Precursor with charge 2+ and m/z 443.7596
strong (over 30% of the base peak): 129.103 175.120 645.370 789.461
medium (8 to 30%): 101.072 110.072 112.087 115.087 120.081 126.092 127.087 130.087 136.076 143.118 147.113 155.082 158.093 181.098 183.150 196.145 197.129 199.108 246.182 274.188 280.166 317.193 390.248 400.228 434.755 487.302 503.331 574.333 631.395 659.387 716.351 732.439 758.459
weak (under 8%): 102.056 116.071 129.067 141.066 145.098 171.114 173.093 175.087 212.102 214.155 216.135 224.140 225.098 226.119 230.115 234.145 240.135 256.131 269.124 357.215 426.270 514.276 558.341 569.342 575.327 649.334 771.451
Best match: PGTQISKR
Confidence: very strong
Mods: none
Elemental formula: C37H67N13O12
Theoretical neutral mass: 885.5032 Da
Precursor error: +1.6 ppm
Backbone bonds with an ion: 6 of 7
Organism: Neurospora crassa
Peptide ends: one end was not made by the enzyme
Peak labels: 175.120 y1+ | 789.461 y7+ | 155.082 b2+ | 503.331 y4+ | 101.072 imm Q | 127.087 a2+ | 434.755 parent-H2O++ | 390.248 y3+ | 631.395 y5+ | 732.439 y6+ | 158.093 y1-NH3+ | 112.087 imm R-NH3 | 256.131 b3+ | 771.451 y7-H2O+

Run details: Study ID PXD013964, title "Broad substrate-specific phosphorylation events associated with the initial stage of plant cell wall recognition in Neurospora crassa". Material from Neurospora crassa was analysed. Sample conditions: strain: FGSC 2489; genotype: wild type; medium: Vogel's salts, pre-grown on 2% sucrose; treatment: D-xylose; dose: 2 mM; time: 2 minute. Digest: trypsin. Acquisition was done on Q Exactive.